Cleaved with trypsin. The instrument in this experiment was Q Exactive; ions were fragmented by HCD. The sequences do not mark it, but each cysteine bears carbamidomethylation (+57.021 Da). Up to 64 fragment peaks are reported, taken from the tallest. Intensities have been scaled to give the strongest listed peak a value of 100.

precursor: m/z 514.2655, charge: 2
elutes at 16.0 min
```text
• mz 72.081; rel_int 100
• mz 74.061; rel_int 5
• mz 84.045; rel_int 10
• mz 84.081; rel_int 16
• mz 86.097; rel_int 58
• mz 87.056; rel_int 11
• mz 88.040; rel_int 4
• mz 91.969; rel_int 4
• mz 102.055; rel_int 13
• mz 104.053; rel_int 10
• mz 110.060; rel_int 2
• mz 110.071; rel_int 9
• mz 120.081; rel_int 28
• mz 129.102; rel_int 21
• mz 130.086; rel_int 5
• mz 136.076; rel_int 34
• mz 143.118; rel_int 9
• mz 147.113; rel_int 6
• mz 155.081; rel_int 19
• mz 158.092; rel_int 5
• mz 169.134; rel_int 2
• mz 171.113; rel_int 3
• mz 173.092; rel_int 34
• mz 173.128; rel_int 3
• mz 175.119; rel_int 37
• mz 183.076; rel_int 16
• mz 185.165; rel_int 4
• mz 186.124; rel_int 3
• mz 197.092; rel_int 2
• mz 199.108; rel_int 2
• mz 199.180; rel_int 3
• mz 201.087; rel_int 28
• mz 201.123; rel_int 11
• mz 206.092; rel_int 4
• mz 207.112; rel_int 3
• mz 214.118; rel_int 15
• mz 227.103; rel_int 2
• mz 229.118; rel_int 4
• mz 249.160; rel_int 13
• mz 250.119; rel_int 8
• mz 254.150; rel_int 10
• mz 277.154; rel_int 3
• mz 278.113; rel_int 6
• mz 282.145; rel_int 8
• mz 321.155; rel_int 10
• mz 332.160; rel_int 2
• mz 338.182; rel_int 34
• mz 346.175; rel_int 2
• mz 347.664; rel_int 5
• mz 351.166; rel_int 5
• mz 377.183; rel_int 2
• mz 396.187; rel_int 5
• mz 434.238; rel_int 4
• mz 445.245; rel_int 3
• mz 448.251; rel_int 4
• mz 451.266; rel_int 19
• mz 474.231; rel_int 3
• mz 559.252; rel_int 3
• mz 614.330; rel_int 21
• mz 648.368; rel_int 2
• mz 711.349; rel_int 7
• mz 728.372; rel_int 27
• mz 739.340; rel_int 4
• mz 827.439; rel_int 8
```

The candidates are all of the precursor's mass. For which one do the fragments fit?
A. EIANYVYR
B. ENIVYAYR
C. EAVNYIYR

Choice C (EAVNYIYR).

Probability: 0.99
Matched peaks: 72.081 = immonium V, 84.045 = immonium E-18, 86.097 = immonium L/I, 87.056 = immonium N, 102.055 = a1, 136.076 = immonium Y, 143.118 = internal AV-28, 158.092 = y1-17, 171.113 = internal AV, 173.092 = a2, 175.119 = y1, 183.076 = b2-18, 186.124 = internal VN-28, 201.087 = b2, 214.118 = internal VN, 249.160 = internal YI-28, 250.119 = internal NY-28, 277.154 = internal YI, 278.113 = internal NY, 282.145 = b3-18, 321.155 = y2-17, 338.182 = y2, 377.183 = internal VNY, 396.187 = b4-18, 434.238 = y3-17, 451.266 = y3, 559.252 = b5-18, 614.330 = y4, 711.349 = y5-17, 728.372 = y5, 827.439 = y6